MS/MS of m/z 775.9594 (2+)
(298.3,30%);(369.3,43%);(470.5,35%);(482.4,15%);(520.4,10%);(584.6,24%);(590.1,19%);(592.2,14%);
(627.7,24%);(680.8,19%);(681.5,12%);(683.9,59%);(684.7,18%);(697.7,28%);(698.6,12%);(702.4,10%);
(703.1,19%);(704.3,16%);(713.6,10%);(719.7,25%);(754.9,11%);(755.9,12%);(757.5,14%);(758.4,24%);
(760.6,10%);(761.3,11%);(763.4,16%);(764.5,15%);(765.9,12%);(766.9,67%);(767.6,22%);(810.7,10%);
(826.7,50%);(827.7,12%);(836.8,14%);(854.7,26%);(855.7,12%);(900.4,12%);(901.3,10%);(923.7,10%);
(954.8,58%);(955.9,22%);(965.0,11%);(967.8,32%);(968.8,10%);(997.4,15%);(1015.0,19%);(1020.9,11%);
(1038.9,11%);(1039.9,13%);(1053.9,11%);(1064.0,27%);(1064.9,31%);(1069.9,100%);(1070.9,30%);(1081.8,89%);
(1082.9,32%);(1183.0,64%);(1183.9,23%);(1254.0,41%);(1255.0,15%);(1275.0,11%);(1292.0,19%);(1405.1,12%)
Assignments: 470.5 (y(4)), 584.6 (y(5)), 697.7 (y(6)), 826.7 (y(7)), 954.8 (y(8)), 1069.9 (y(9)), 1183.0 (y(10)), 592.2 (y(10)^2), 1254.0 (y(11)), 627.7 (y(11)^2), 719.7 (y(13)^2), 298.3 (b(3)), 369.3 (b(4)), 482.4 (b(5)), 854.7 (b(8)), 967.8 (b(9)), 1081.8 (b(10)), 590.1 (b(11)^2), 1292.0 (b(12)), 1405.1 (b(13)), 836.8 (b(8)-H2O), 766.9 (precursor-H2O^2), 698.6 (y(6) 13C), 827.7 (y(7) 13C), 855.7 (b(8) 13C), 955.9 (y(8) 13C), 968.8 (b(9) 13C), 1070.9 (y(9) 13C), 1082.9 (b(10) 13C), 1183.9 (y(10) 13C), 1255.0 (y(11) 13C)
Match: (ac)-AALAIDKELNPLLK
Probability correct: 0.99
Molecular formula: C71H123N17O21
Matched intensity: 66%
Order not fixed by the main ion series: A2-L3

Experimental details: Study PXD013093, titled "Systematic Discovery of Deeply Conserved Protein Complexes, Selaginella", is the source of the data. The analysed material came from Selaginella moellendorffii. Conditions of this sample: run type: fraction series; material: green tissue; extract: native protein extract, size exclusion chromatography; fraction: SEC fraction 23. The proteins underwent trypsin digestion. MS/MS acquired on Orbitrap Fusion Lumos. Expect fragment mass errors of up to 0.5 m/z.